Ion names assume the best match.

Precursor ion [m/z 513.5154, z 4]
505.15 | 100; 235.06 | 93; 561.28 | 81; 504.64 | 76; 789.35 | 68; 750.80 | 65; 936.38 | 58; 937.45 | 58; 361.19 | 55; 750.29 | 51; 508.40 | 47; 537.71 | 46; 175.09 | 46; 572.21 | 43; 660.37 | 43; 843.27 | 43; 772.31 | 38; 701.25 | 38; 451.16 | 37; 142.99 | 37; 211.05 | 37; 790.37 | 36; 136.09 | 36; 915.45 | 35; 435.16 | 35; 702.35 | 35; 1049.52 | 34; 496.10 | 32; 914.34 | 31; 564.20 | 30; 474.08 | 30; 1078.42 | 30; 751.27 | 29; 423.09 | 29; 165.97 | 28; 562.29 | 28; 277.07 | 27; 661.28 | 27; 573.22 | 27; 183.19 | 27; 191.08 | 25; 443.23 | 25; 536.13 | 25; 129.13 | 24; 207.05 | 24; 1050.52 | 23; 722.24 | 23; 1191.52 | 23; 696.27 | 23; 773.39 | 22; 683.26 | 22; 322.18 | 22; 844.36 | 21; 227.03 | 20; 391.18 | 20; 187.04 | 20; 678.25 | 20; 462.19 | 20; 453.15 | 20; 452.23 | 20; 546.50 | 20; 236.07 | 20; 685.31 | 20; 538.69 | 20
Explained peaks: y5 561.28 | y7 or b14++ 789.35 | y13++ 750.80 | y8 936.38 | y3 361.19 | y1 175.09 | y6 660.37 | y9 1049.52 | y5 iso1 562.29 | b5++ 277.07 | y9 iso1 1050.52 | b12++ 696.27 | b2 187.04 | y14+++ 546.50
Suggested sequence: VSMPHPESHLFEVSLSVR
Certainty: 99%
Modifications: none; Chemical formula: C91H143N25O27S; Calculated monoisotopic mass: 2050.0306 Da; Precursor error: +0.9 ppm; Intensity explained: 26%; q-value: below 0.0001; Source protein: Peptidase M61 (Tery_1038, Q117B4); Order taken from the database: V1-S2, M3-P4, P6-H9, F11-E12, S14-L15, S16-V17

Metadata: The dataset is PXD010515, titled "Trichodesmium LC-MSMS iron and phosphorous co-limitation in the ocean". Sample source (organism): Trichodesmium erythraeum IMS101. Conditions of this sample: strain: IMS101. The enzyme used for digestion was trypsin. The spectra were recorded on Orbitrap Fusion. Low-resolution MS/MS; allow 0.5 m/z on fragment masses.